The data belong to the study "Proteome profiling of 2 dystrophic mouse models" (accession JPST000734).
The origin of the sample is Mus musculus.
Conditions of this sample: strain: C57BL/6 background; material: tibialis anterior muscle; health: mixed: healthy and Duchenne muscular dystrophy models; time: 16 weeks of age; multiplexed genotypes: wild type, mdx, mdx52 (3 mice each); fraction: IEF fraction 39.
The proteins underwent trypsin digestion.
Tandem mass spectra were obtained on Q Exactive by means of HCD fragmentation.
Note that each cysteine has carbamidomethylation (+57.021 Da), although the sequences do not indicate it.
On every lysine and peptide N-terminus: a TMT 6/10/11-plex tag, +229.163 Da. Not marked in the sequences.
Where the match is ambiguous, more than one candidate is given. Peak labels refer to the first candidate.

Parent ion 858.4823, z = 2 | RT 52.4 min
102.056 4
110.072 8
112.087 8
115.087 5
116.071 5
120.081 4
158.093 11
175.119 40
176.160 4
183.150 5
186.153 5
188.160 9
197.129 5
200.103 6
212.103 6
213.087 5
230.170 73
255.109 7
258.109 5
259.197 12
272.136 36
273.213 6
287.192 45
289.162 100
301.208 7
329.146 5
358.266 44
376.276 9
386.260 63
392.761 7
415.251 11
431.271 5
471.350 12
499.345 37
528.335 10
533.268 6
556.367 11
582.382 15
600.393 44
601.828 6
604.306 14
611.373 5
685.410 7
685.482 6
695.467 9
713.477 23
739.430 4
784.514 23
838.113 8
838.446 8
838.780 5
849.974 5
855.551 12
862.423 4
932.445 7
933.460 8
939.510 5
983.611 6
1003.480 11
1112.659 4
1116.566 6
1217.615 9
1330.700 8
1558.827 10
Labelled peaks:
y1 +R: 175.12
y2 +N: 289.16
y5 +LSD: 604.31
y8 +AQE: 932.45
y9 +A: 1003.48
y10 +I: 1116.57
y11 +T: 1217.62
y12 +I: 1330.70
b1 +G: 287.19
b2 +V: 386.26
b3 +I: 499.35
b4 +T: 600.39
b5 +I: 713.48
b6 +A: 784.51
b7 +A: 855.55
b8 +Q: 983.61
b9 +E: 1112.66
y1-NH3: 158.09
y2-NH3: 272.14
b4-H2O: 582.38
b5-H2O: 695.47
a1: 259.20
a2: 358.27
a3: 471.35
a5: 685.48
parent-NH3(2+): 849.97
int(AQ): 200.10
int(QE): 258.11
int(AQE): 329.15
E immonium: 102.06
R-NH3 immonium: 112.09
intact tag: 230.17
Sequences that fit: {"GVITIAAQELSDNR": 0.99}
Chemical formula: C70[13C]4H127N20[15N]O25
Monoisotopic mass: 1714.9417 Da
Share of listed intensity explained: 77%
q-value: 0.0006
From protein: Copine-2 (Cpne2, P59108)
Species: Mus musculus
Observed mass: 1714.950 Da
Residues whose order the peaks leave open: L10-D12